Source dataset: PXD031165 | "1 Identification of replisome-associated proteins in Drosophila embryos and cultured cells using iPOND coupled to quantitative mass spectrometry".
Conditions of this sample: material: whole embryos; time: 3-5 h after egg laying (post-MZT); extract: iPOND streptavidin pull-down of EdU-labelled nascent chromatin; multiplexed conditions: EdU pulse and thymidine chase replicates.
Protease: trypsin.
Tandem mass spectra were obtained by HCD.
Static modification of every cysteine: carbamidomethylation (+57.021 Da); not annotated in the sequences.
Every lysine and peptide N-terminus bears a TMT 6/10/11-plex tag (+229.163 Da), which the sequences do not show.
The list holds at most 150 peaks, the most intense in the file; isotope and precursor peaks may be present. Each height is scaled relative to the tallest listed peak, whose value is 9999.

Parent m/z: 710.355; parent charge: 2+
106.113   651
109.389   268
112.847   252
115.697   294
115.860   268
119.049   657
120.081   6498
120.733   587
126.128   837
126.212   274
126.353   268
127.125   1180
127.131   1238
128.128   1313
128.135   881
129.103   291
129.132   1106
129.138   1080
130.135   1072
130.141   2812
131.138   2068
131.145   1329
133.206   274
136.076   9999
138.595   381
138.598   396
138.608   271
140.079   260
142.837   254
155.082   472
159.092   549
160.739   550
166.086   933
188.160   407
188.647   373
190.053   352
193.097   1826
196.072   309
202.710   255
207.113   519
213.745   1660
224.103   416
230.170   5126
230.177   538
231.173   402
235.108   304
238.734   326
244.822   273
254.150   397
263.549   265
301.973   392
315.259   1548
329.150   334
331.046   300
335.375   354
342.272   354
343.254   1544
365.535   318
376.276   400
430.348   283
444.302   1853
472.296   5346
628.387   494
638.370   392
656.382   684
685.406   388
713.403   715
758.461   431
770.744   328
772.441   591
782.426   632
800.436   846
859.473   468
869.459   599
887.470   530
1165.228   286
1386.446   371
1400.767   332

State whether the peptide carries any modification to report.
Modifications to report: none.

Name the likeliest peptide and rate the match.
* IEPSGSSFGYF (confidence 99%)

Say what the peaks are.
166.086 -> y1+; 329.150 -> y2+; 343.254 -> b1+; 472.296 -> b2+; 656.382 -> b4+; 713.403 -> b5+; 800.436 -> b6+; 887.470 -> b7+; 638.370 -> b4-H2O+; 782.426 -> b6-H2O+; 869.459 -> b7-H2O+; 315.259 -> a1+; 444.302 -> a2+; 628.387 -> a4+; 685.406 -> a5+; 772.441 -> a6+; 859.473 -> a7+; 207.113 -> internal SF-CO; 235.108 -> internal SF; 120.081 -> imm. F; 136.076 -> imm. Y; 230.170 -> cleaved tag; 126.128 -> reporter; 127.125 -> reporter; 127.131 -> reporter; 128.128 -> reporter; 128.135 -> reporter; 129.132 -> reporter; 129.138 -> reporter; 130.135 -> reporter; 130.141 -> reporter; 131.138 -> reporter; 131.145 -> reporter; 231.173 -> cleaved tag isotope

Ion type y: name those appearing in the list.
y1 and y2.

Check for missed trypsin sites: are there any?
Count: 0.

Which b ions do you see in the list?
b1, b2, b4, b5, b6 and b7.